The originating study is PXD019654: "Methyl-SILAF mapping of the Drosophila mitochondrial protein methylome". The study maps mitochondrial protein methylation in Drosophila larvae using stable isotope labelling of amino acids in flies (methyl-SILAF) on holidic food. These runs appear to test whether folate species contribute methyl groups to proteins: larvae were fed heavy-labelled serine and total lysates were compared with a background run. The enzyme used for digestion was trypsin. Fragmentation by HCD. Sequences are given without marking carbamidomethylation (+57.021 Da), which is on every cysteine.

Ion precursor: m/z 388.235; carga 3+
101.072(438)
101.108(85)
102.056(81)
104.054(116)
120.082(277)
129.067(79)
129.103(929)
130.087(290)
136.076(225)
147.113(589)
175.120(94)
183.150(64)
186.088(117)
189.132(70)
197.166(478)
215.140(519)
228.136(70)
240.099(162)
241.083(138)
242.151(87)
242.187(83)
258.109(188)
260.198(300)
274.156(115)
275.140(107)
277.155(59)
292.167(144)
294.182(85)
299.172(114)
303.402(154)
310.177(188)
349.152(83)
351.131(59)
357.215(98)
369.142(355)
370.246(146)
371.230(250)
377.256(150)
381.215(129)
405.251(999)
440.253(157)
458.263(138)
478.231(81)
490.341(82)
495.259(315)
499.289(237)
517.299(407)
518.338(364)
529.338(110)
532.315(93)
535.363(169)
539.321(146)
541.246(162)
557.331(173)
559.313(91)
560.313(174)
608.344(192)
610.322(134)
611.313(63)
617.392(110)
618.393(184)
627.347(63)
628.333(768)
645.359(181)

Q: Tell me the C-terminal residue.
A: Lysine (K)

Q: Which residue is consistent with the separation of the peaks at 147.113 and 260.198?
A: The peaks are 113.085 apart, matching leucine or isoleucine (L/I) with residue mass 113.084.

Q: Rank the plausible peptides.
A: KYILQEQLK
Est. probability: 0.99
Alternative assignments: none

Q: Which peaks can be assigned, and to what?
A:
* 405.251 = b3
* 129.103 = y1-H2O
* 628.333 = y5-NH3
* 147.113 = y1
* 101.072 = immonium Q
* 517.299 = y4
* 518.338 = b4
* 260.198 = y2
* 130.087 = y1-NH3
* 371.230 = y3-NH3
* 499.289 = y4-H2O
* 136.076 = immonium Y
* 645.359 = y5
* 377.256 = a3
* 370.246 = y3-H2O
* 292.167 = b2
* 274.156 = b2-H2O
* 275.140 = b2-NH3
* 101.108 = a1
* 490.341 = a4
* 102.056 = immonium E
* 627.347 = y5-H2O
Likely co-fragmented peptide: KLDTVINAYK (3+, m/z 388.89): b2 242.187, y2 310.177, b3 357.215, y3 381.215, b4 458.263, y4 495.259, b5 557.331, y5 608.344